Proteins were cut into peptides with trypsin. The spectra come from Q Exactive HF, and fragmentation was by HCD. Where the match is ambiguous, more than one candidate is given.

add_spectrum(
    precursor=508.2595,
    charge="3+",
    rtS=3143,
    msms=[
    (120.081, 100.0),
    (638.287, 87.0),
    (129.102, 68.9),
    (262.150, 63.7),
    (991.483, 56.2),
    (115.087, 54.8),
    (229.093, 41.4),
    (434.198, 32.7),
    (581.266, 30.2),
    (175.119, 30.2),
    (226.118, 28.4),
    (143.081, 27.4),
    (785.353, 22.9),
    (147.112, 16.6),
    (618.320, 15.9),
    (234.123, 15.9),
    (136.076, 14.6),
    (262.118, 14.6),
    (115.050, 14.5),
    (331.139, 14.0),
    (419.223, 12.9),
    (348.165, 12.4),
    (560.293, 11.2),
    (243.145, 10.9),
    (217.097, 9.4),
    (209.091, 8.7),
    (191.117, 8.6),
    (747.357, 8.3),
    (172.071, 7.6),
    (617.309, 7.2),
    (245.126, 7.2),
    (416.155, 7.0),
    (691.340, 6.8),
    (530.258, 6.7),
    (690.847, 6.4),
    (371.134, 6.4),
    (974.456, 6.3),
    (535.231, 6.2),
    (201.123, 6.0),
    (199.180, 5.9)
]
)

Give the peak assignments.
imm. F	120.08
y1-18	129.10
y9	991.48
a2	115.09
b2	143.08
y1	147.11
y6	618.32
int(FN-28)	234.12
int(FN)	262.12
y4	419.22
y10^2	560.29
y2-18	243.15
y7	747.36
int(GN)	172.07
y11^2	617.31
int(PF)	245.13
y5-17	530.26
y12^2	690.85
y9-17	974.46

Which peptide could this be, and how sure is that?
AAFNKPFEAQTGNK [very high]
Looks chimeric with: GGNFGFGDSR/2 at m/z 507.23, with b2 115.05, y1 175.12, b3 229.09, y2 262.15, y4 434.20, y5 581.27, y6 638.29, y7 785.35